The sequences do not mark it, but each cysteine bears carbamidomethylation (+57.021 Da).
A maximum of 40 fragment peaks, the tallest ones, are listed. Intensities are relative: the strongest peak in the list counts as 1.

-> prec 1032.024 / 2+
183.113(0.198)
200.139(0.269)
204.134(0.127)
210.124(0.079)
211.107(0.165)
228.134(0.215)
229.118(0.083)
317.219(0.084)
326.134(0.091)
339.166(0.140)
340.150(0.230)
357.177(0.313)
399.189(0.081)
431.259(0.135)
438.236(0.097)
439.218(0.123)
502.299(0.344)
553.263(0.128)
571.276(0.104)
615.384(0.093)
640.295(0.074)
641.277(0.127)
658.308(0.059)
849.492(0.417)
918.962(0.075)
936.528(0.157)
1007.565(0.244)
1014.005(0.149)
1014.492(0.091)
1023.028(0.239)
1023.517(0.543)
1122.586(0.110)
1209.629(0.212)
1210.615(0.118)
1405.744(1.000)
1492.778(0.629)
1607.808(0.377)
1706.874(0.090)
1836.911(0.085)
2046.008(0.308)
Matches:
1. QVEVDSPVSDASPHIANIGK: 99%
Modified residues: none; Elemental formula: C88H143N25O32; Backbone bonds with an ion: 15 of 19; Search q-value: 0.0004; Measured neutral mass: 2062.033 Da; Order taken from the database: Q1-V2, P7-V8, P13-H14, G19-K20
Annotated peaks: 200.139 a2; 204.134 y2; 210.124 b2-H2O; 211.107 b2-NH3; 228.134 b2; 229.118 int VE; 317.219 y3; 339.166 b3-H2O; 340.150 b3-NH3; 357.177 b3; 399.189 int VDSP; 431.259 y4; 438.236 b4-H2O; 439.218 b4-NH3; 502.299 y5; 553.263 b5-H2O; 571.276 b5; 615.384 y6; 640.295 b6-H2O; 641.277 b6-NH3; 658.308 b6; 849.492 y8; 936.528 y9; 1007.565 y10; 1023.028 prec-H2O++; 1023.517 prec-NH3++; 1122.586 y11; 1209.629 y12; 1405.744 y14; 1492.778 y15; 1607.808 y16; 1706.874 y17

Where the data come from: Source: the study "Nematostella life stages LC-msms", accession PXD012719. Sample: Nematostella vectensis. Cleaved with trypsin. Instrument used: Q Exactive. These are deconvoluted peaks, so an ion of higher charge, the precursor included, can appear at its 1+ m/z.